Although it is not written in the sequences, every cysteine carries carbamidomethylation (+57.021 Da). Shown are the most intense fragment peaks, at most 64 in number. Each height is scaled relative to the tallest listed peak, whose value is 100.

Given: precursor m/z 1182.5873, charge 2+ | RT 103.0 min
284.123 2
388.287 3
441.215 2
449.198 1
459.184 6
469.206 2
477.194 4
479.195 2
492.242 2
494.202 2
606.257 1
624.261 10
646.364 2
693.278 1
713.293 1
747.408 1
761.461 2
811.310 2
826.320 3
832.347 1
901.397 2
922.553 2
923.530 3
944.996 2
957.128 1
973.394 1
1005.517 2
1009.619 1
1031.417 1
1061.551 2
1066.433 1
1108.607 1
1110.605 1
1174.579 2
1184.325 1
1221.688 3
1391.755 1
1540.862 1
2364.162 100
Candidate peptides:
  (+42.01)-AESFFSDFGLLWYLEELKK (confidence 99%)
Mods: acetylation on the N-terminus; Matched intensity: 79%; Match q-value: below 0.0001; Neutral mass: 2363.160 Da; Residues whose order the peaks leave open: A1-E2, S3-F4, S6-D7, G9-L10, W12-L14, L17-K19
Fragment assignments: 388.287: y3+, 646.364: y5+, 1108.607: y8+, 1221.688: y9+, 1061.551: y17++, 477.194: b4+, 624.261: b5+, 826.320: b7+, 973.394: b8+, 459.184: b4-H2O+, 606.257: b5-H2O+, 693.278: b6-H2O+, 449.198: a4+, 2364.162: prec+, 469.206: int. SFFS

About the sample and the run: Sample source (organism): Bos taurus. The study compares the proteome of bovine embryos developed in vivo (recovered from superovulated, inseminated donors) with embryos produced in vitro, to assess the maternal contribution to early development. Pools of 4 grade-1 embryos at five stages (4-6 cell, 8-12 cell, morula, compact morula, blastocyst) were analysed by label-free quantitative nanoLC-MS/MS, with 3-4 pools per origin and stage. The proteins were cleaved with trypsin. MS used: timsTOF.